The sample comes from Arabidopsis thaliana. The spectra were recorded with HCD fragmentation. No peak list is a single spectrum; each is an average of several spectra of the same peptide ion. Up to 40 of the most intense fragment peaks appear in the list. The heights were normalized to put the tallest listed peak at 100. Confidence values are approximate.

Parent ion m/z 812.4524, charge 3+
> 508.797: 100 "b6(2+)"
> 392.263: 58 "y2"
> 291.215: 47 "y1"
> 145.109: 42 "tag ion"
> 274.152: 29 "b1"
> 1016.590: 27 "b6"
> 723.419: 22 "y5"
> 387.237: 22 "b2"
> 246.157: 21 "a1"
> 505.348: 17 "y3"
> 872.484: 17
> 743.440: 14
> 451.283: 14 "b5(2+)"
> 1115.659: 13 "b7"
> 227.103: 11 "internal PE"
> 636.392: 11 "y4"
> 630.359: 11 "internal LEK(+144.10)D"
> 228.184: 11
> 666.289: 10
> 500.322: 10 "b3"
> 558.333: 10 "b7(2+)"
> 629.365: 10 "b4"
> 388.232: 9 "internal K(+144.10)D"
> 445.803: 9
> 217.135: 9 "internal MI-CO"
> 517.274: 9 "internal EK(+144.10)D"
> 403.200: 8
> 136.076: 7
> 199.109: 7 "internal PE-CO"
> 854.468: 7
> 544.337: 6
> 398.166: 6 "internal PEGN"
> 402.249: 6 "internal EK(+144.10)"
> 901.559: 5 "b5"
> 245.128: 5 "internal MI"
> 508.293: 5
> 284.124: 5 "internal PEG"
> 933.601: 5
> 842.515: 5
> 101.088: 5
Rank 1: (+144.10)-ELLEK(+144.10)DVPEGNSLSMITK(+144.10)
How sure: firm, 99%
Other contenders: none
Modifications: an iTRAQ 4-plex tag on the N-terminus, an iTRAQ 4-plex tag on K5 and an iTRAQ 4-plex tag on K18
Calculated mass: 2434.3354 Da
Matched intensity: 83%
Backbone bonds with an ion: 12 of 17
Protein's organism: Arabidopsis thaliana
Order not fixed by the main ion series: P8-L13